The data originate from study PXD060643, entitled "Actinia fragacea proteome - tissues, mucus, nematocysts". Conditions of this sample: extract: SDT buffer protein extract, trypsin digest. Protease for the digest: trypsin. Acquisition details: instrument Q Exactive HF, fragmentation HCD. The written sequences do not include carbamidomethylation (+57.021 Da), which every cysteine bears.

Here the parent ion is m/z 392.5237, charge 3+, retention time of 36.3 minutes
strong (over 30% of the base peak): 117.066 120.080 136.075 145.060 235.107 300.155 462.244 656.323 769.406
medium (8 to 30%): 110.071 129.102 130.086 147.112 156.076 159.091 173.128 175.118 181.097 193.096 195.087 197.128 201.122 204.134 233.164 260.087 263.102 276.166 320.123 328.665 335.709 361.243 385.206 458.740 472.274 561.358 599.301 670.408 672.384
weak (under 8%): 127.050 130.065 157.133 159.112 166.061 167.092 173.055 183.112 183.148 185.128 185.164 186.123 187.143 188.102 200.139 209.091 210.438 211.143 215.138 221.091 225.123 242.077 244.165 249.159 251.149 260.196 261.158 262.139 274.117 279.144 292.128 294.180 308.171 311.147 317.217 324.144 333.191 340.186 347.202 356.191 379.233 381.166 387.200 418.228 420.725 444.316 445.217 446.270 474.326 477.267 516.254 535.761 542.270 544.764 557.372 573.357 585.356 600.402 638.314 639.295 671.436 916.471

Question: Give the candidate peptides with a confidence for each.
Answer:
1. SGDFLGHWTR | 99%

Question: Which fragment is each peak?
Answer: immonium H at 110.071; a2 at 117.066; immonium F at 120.080; b2-H2O at 127.050; b2 at 145.060; immonium W at 159.091; internal GH-CO at 167.092; internal GD at 173.055; y1 at 175.118; internal GH at 195.087; internal FL-CO at 233.164; internal DF-CO at 235.107; b3-H2O at 242.077; b3 at 260.087; internal FL at 261.158; internal DF at 263.102; y2 at 276.166; y4(2+) at 300.155; internal LGH at 308.171; internal GDF at 320.123; internal HW at 324.144; y5(2+) at 328.665; internal GHW at 381.166; y6(2+) at 385.206; y3-NH3 at 445.217; y7(2+) at 458.740; y3 at 462.244; y8(2+) at 516.254; y9-H2O(2+) at 535.761; y9(2+) at 544.764; y4 at 599.301; y5-H2O at 638.314; y5-NH3 at 639.295; y5 at 656.323; y6 at 769.406; y7 at 916.471

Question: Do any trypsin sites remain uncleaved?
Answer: Zero.

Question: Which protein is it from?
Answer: Enoyl-CoA hydratase, mitochondrial (LOC116298439, A0A6P8IBE5, Actinia tenebrosa), residues 117 to 126.

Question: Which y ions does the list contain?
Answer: y1, y2, y3, y4, y5, y6, y7, y8 and y9.

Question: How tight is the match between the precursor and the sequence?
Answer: By calculation the m/z is 392.5246, which means an error of -2.3 ppm.